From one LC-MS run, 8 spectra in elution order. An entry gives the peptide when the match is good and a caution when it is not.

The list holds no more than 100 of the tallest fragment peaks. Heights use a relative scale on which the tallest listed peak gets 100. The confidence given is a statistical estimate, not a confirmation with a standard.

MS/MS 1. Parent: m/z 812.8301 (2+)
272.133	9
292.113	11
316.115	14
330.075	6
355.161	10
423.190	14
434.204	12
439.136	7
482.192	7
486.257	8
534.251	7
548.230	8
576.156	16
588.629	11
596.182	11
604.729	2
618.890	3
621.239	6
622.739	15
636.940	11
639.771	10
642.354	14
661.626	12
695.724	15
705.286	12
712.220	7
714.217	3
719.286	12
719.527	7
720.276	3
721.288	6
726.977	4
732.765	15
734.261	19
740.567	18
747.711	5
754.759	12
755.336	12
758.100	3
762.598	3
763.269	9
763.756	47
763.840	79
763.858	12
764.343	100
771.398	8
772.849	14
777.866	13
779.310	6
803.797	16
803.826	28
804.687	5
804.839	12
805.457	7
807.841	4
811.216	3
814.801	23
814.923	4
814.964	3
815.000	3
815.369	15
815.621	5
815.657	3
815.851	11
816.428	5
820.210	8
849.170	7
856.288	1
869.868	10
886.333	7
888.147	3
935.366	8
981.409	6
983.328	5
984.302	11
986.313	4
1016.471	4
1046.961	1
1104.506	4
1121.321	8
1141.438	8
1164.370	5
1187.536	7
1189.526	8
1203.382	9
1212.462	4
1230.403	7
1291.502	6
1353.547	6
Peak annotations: none
Ranking: unknown

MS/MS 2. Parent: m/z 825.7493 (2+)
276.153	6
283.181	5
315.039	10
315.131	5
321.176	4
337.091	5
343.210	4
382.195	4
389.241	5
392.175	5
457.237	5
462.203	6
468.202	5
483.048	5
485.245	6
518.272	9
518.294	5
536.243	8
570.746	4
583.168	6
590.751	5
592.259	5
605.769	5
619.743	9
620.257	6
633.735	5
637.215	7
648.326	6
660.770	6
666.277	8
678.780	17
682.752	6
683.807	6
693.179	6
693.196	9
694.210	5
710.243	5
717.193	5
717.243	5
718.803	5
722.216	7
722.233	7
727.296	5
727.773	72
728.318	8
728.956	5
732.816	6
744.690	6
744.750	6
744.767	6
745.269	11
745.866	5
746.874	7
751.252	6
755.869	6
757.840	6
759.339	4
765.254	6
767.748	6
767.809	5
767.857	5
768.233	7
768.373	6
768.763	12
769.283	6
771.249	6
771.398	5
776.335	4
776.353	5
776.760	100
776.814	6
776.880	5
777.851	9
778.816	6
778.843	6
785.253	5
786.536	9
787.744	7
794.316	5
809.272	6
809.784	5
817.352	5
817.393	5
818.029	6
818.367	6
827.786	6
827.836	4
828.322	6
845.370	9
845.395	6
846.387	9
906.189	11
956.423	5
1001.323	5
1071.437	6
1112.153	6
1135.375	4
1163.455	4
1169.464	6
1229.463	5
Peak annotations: [(276.15, "y2 +EK"), (389.24, "y3 +I"), (518.27, "y4 +E"), (1169.46, "y9"), (315.04, "b2 +M(ox)S(ph)"), (845.40, "y7-H3PO4"), (536.24, "y9-H3PO4^2"), (619.74, "y10-H3PO4^2"), (906.19, "b7-H3PO4"), (776.76, "precursor-H3PO4^2")]
Ranking:
* M(ox)S(ph)S(ph)PET(ph)DEEIEK 0.80

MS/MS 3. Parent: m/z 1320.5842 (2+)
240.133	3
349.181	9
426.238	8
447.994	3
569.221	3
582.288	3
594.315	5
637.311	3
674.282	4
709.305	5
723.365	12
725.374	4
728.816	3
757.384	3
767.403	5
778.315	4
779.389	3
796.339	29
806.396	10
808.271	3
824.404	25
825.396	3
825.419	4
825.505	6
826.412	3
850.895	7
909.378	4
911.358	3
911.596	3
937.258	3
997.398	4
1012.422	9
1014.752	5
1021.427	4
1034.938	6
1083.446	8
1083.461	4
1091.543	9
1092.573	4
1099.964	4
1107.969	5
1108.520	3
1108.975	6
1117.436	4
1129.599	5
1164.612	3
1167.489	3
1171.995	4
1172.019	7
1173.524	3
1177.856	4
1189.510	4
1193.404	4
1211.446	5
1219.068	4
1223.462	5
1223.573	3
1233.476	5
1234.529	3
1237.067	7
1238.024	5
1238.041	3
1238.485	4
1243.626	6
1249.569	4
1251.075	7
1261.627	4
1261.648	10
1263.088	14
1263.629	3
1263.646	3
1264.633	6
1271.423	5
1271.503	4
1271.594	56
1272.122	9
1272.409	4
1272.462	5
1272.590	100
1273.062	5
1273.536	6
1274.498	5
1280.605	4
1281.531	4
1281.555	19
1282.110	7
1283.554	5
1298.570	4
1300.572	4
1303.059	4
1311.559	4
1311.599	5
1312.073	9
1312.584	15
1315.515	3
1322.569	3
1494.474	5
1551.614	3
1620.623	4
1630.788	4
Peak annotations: [(349.18, "y3 +SSR"), (709.31, "y7"), (796.34, "y8 +S"), (911.36, "y9 +D"), (1012.42, "y10 +T"), (1083.46, "y11 +A"), (1281.56, "y13 +PT"), (1620.62, "y16 +ATS(ph)"), (1107.97, "y22^2"), (1172.02, "y23^2 +K"), (426.24, "b4"), (594.32, "b6 +PA"), (723.37, "b7 +E"), (824.40, "b8 +T"), (1167.49, "y12-NH3"), (806.40, "b8-H2O"), (1261.65, "b13-H3PO4"), (1271.59, "precursor-H3PO4^2"), (1311.60, "precursor-H2O^2"), (1312.07, "precursor-NH3^2"), (1312.58, "precursor-NH3^2 isotope")]
Ranking:
* PAEKPAETPVATS(ph)PTATDSTSGDSSR 0.85
* PAEKPAETPVAT(ph)SPTATDSTSGDSSR 0.10
The fragments leave the site open.
Monoisotopic mass: 2639.1600 Da; Share of listed intensity explained: 36%

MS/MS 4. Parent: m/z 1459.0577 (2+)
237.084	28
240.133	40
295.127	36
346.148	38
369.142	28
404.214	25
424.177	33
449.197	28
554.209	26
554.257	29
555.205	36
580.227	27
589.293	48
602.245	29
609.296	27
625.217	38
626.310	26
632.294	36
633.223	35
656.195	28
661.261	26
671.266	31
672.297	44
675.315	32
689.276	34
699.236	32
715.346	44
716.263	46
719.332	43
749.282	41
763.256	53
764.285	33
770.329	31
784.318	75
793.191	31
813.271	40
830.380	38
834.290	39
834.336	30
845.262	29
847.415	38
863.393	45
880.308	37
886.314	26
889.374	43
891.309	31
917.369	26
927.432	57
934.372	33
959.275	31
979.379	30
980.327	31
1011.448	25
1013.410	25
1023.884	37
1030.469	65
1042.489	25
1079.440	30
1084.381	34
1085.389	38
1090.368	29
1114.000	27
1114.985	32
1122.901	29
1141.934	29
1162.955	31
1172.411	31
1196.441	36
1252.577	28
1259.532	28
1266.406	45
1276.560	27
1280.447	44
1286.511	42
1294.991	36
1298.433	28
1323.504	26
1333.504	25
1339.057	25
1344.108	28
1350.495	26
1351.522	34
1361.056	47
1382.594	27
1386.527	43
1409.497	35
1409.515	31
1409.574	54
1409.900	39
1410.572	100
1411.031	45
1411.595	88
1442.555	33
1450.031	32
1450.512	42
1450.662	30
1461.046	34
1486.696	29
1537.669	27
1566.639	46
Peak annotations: [(404.21, "y3 +EQK"), (589.29, "y6 +GAG"), (1013.41, "y9 +S(ph)KE"), (1566.64, "y14"), (1386.53, "y25^2"), (689.28, "b7"), (1350.50, "b13"), (1030.47, "y10-H3PO4"), (671.27, "b7-H2O"), (1333.50, "b13-NH3"), (1409.57, "precursor-H3PO4^2"), (1450.03, "precursor-NH3^2")]
Ranking:
* GSSEQAESDNMDVPPEDDS(ph)KEGAGEQK as its M+1 isotope 0.50

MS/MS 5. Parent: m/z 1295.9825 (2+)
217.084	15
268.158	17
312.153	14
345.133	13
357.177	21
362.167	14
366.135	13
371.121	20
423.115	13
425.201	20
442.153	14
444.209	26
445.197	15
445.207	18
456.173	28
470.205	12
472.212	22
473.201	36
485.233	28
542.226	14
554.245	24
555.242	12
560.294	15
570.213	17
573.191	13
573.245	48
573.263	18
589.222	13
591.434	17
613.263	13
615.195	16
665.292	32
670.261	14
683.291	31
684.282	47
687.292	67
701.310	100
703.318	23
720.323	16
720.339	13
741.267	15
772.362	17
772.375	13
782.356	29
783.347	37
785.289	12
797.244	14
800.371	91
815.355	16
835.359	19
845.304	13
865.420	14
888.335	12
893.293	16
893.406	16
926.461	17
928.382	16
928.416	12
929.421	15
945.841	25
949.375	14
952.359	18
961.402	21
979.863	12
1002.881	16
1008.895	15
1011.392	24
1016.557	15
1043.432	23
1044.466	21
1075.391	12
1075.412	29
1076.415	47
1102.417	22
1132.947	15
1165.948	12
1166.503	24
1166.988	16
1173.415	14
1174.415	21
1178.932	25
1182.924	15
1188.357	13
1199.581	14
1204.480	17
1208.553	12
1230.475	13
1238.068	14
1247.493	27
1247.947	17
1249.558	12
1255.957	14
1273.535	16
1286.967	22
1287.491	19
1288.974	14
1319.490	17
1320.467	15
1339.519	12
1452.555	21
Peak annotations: [(949.38, "y8"), (1173.42, "y10 +GS(ph)"), (945.84, "y16^2"), (357.18, "b3 +LDQ"), (472.21, "b4 +D"), (573.25, "b5 +T"), (701.31, "b6 +Q"), (800.37, "b7 +V"), (444.21, "y4-NH3"), (1075.41, "y10-H3PO4"), (1204.48, "y11-H3PO4"), (1319.49, "y12-H3PO4"), (1011.39, "y18-H3PO4^2"), (1132.95, "y20-H3PO4^2"), (555.24, "b5-H2O"), (683.29, "b6-H2O"), (684.28, "b6-NH3"), (782.36, "b7-H2O"), (783.35, "b7-NH3"), (1286.97, "precursor-H2O^2"), (1287.49, "precursor-NH3^2"), (473.20, "internal-QDTQ")]
Ranking:
* LDQDTQVQDMDEGS(ph)DDEEEGQK 0.75

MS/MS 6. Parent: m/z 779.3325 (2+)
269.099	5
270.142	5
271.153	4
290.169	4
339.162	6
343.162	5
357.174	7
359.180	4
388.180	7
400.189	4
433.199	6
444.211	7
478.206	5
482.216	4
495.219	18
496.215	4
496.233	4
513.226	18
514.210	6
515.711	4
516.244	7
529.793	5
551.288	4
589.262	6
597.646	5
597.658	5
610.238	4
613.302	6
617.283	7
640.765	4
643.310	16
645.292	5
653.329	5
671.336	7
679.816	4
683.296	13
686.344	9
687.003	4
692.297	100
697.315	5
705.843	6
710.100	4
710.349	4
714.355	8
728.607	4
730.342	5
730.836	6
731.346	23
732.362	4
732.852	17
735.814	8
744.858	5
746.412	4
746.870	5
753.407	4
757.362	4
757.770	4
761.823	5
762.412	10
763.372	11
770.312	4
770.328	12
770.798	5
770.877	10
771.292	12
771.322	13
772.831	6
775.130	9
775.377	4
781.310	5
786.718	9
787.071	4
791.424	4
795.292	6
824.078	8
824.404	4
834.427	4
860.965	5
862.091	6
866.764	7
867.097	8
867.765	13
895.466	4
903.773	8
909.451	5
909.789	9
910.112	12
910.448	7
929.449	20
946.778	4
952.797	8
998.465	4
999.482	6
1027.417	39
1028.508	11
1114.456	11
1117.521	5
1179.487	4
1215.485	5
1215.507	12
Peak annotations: [(551.29, "y5"), (763.37, "y7 +PD"), (1027.42, "y9 +PS(ph)"), (514.21, "y9^2"), (1114.46, "y10 +S"), (1215.51, "y11 +T"), (692.30, "y13^2 +PA"), (735.81, "y14^2 +S"), (343.16, "b4"), (444.21, "b5 +T"), (795.29, "b8 +SPS(ph)"), (929.45, "y9-H3PO4"), (1117.52, "y11-H3PO4"), (643.31, "y13-H3PO4^2"), (683.30, "y13-H2O^2"), (513.23, "b6-H2O"), (697.32, "b8-H3PO4"), (730.34, "precursor-H3PO4^2"), (770.33, "precursor-H2O^2"), (357.17, "internal-SPAT"), (589.26, "internal-PDSAAF")]
Ranking:
* SSPATSPS(ph)PDSAAFR 0.98
Monoisotopic mass: 1556.6508 Da; Share of listed intensity explained: 38%

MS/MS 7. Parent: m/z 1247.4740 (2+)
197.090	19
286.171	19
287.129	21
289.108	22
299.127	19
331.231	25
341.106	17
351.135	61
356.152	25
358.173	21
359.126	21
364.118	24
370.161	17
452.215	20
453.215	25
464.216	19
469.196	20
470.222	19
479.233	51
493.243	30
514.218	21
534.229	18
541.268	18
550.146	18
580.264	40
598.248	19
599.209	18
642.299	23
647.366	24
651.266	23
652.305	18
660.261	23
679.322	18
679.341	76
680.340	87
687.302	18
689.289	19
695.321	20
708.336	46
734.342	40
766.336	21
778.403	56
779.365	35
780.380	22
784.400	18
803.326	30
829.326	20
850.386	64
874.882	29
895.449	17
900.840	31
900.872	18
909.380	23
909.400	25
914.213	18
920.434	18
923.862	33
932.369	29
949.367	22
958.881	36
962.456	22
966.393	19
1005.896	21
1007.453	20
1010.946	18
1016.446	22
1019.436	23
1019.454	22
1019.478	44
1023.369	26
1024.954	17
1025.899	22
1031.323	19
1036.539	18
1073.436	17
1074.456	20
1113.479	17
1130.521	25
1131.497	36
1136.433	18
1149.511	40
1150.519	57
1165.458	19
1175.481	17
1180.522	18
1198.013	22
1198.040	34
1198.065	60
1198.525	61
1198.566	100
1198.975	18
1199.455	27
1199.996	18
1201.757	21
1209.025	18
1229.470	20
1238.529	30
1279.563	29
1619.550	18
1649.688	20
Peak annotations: [(679.34, "y7"), (778.40, "b6"), (1007.45, "b8-H3PO4"), (680.34, "y7 isotope")]
Ranking:
* KC(cam)VDKFC(cam)S(ph)DSSSDC(cam)GSSSGSVR as its M+2 isotope 0.30
* KC(cam)VDKFC(cam)SDS(ph)SSDC(cam)GSSSGSVR as its M+2 isotope 0.10
* KC(cam)VDKFC(cam)SDSSS(ph)DC(cam)GSSSGSVR as its M+2 isotope 0.05
* KC(cam)VDKFC(cam)SDSS(ph)SDC(cam)GSSSGSVR as its M+2 isotope 0.05
The fragments leave the site open.

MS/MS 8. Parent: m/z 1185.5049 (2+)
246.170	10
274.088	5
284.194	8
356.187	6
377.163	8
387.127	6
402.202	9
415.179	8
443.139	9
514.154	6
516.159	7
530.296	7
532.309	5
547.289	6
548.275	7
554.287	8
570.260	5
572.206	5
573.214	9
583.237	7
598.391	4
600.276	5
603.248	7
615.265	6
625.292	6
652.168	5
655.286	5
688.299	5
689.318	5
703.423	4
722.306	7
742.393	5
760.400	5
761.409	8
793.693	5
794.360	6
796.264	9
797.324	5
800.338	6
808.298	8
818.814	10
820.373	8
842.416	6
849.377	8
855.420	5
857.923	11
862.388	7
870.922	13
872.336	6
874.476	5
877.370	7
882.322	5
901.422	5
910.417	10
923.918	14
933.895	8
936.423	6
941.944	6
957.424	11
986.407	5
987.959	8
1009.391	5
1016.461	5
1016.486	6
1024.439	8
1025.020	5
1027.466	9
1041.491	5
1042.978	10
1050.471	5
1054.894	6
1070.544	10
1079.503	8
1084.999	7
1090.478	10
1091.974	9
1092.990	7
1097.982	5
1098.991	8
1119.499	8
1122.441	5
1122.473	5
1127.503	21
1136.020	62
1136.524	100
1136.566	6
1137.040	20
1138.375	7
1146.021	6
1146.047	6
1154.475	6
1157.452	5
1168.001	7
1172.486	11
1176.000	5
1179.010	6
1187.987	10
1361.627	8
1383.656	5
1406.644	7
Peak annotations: [(530.30, "y4"), (760.40, "y6 +TE"), (1361.63, "y12"), (1122.44, "b10"), (742.39, "y6-H2O"), (1050.47, "y19-H3PO4^2"), (1090.48, "y19-H2O^2"), (910.42, "b9-H3PO4"), (1136.02, "precursor-H3PO4^2"), (1176.00, "precursor-H2O^2"), (761.41, "y6 isotope"), (1136.52, "precursor-H3PO4^2 isotope")]
Ranking:
* NGS(ph)YQGALHNASEEATEQNIR as its M+1 isotope 0.40
* NGSY(ph)QGALHNASEEATEQNIR as its M+1 isotope 0.10
* N(deam)GS(ph)YQGALHNASEEATEQNIR 0.05

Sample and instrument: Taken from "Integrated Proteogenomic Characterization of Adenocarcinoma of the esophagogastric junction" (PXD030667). organism=Homo sapiens. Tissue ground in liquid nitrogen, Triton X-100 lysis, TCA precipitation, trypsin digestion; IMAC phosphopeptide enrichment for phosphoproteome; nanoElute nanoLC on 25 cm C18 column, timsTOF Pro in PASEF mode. Protein cleavage by trypsin.